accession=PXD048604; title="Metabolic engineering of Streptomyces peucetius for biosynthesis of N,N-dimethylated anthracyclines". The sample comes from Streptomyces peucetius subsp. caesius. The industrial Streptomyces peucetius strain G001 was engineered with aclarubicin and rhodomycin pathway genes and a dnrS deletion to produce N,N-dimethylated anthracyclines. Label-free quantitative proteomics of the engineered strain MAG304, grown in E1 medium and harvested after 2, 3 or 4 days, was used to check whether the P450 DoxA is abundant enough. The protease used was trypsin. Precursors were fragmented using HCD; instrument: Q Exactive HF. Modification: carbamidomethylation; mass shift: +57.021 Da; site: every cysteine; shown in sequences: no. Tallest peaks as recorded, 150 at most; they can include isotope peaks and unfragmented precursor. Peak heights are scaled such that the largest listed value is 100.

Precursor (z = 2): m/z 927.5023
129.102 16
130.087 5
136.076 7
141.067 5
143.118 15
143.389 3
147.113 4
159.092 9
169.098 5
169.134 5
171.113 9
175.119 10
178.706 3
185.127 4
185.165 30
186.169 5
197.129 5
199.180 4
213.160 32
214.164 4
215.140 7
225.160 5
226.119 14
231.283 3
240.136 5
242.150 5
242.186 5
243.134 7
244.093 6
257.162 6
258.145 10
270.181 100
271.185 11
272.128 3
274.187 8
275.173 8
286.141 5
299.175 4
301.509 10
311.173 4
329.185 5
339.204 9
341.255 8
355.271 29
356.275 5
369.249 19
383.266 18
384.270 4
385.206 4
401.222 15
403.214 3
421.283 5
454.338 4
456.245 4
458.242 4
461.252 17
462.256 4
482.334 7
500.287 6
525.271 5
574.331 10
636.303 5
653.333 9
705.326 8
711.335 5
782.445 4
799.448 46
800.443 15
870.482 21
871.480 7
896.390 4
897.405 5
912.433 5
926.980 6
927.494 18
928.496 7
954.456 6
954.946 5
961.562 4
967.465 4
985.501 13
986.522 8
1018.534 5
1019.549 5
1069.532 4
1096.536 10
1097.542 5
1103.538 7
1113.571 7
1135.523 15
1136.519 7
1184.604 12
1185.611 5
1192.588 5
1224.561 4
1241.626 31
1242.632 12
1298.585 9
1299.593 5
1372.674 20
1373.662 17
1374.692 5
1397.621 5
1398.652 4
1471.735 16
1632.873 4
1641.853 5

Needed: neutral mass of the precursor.
1852.990 Da, which is the difference m/z − 1.00728 multiplied by 2.

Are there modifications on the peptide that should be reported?
Nope.

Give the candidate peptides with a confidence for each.
IVGIVMGAQDAPQLWQK (0.99)

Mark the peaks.
147.113 -> y1; 275.173 -> y2; 461.252 -> y3; 574.331 -> y4; 799.448 -> y6; 870.482 -> y7; 985.501 -> y8; 1113.571 -> y9; 1184.604 -> y10; 1241.626 -> y11; 1372.674 -> y12; 1471.735 -> y13; 1641.853 -> y15; 213.160 -> b2; 270.181 -> b3; 383.266 -> b4; 482.334 -> b5; 129.102 -> y1-H2O; 130.087 -> y1-NH3; 257.162 -> y2-H2O; 258.145 -> y2-NH3; 1096.536 -> y9-NH3; 185.165 -> a2; 242.186 -> a3; 355.271 -> a4; 454.338 -> a5; 143.118 -> GI-CO internal; 169.098 -> AP internal; 171.113 -> GI internal; 226.119 -> PQ internal; 242.150 -> QL internal; 244.093 -> QD internal; 339.204 -> PQL internal; 369.249 -> VGIV internal; 401.222 -> GIVM internal; 159.092 -> W immonium; 186.169 -> a2 M+1; 214.164 -> b2 M+1; 271.185 -> b3 M+1; 356.275 -> a4 M+1; 384.270 -> b4 M+1; 462.256 -> y3 M+1; 871.480 -> y7 M+1; 1097.542 -> y9-NH3 M+1; 1185.611 -> y10 M+1; 1242.632 -> y11 M+1

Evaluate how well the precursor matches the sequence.
m/z calculated: 927.5007. Resulting error: +1.7 ppm.

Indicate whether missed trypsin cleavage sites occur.
Zero missed sites.

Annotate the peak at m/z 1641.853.
m/z 1641.853, ion y15, the last 15 residues (GIVMGAQDAPQLWQK), charge 1+.

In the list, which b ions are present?
b2, b3, b4 and b5.